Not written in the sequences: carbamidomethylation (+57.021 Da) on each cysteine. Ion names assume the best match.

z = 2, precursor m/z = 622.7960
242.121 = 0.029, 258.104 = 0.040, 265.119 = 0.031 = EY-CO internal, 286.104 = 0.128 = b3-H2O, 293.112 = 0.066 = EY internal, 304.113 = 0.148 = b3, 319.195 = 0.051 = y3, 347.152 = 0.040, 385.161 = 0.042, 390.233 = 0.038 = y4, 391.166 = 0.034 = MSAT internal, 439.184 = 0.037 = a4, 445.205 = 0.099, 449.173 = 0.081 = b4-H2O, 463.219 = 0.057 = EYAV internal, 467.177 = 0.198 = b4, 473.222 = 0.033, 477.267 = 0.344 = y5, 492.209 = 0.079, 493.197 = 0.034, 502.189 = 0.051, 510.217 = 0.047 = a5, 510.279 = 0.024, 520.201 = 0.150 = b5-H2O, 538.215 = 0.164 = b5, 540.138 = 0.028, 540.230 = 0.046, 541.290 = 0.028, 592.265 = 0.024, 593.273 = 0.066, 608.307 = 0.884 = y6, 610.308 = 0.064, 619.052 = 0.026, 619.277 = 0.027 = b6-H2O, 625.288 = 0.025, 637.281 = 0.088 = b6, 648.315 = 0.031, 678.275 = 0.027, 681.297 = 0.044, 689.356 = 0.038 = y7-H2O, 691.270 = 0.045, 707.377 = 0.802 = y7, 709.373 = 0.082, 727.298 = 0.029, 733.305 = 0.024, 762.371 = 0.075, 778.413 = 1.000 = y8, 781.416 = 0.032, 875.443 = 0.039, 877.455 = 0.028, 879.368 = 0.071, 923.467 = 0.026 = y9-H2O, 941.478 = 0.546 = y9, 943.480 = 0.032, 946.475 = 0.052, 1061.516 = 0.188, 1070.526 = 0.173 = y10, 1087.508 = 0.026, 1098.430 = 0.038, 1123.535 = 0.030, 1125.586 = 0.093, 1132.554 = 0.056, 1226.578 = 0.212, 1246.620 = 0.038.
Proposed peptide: SSEYAVMSATAK
Match probability: 0.99
Modified residues: none; Theoretical neutral mass: 1243.5755 Da; Precursor error: +1.6 ppm; Share of listed intensity explained: 71%; Cleavages seen: 8 of 11; Taxon: Flavobacterium johnsoniae; Measured neutral mass: 1243.577 Da; Stretches of unproven order: T10-K12

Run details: Source organism: Flavobacterium johnsoniae. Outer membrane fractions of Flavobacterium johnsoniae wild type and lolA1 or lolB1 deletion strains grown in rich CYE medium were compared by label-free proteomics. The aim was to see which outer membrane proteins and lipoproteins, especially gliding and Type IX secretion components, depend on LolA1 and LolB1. The proteins were cleaved with trypsin. Instrument: timsTOF Pro.